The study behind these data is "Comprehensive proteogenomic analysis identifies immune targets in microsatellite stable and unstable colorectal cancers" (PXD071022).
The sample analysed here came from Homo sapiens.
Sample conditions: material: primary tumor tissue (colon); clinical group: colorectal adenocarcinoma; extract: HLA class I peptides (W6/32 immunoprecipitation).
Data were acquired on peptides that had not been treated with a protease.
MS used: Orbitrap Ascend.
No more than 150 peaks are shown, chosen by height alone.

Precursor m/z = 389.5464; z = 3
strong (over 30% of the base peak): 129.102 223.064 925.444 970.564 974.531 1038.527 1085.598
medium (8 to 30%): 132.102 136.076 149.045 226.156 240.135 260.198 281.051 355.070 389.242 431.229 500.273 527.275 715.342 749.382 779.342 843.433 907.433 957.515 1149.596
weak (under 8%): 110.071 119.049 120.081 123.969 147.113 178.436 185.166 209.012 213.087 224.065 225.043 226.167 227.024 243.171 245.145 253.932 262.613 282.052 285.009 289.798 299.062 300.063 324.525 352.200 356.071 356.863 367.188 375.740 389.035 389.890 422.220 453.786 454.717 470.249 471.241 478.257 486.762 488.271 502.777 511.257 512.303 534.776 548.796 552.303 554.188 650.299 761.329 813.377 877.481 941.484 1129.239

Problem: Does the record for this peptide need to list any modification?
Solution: Yes. To report: oxidation on M4.

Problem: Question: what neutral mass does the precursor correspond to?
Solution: The calculation (m/z − 1.00728) × 3 returns 1165.617 Da.

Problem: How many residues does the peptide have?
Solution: Peptide length = 9 residues.

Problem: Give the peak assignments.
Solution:
132.102,y1
136.076,imm. Y
226.156,b2
243.171,y2-NH3
260.198,y2
471.241,y7^2+
511.257,y8-NH3^2+
552.303,y4
554.188,int M[Oxidation]NYE
650.299,int PKM[Oxidation]NY
749.382,y6-CH4SO
779.342,int PKM[Oxidation]NYE
813.377,y6
843.433,b7-CH4SO
877.481,y7-CH4SO
907.433,b7
941.484,y7
974.531,y8-CH4SO
1038.527,y8

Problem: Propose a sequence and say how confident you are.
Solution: KPKM[Oxidation]NYEKL (99%)

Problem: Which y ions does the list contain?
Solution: y1, y2, y4, y6, y7 and y8.

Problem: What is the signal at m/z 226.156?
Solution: That peak, m/z 226.156, is b2: the first 2 residues (KP), charge 1+.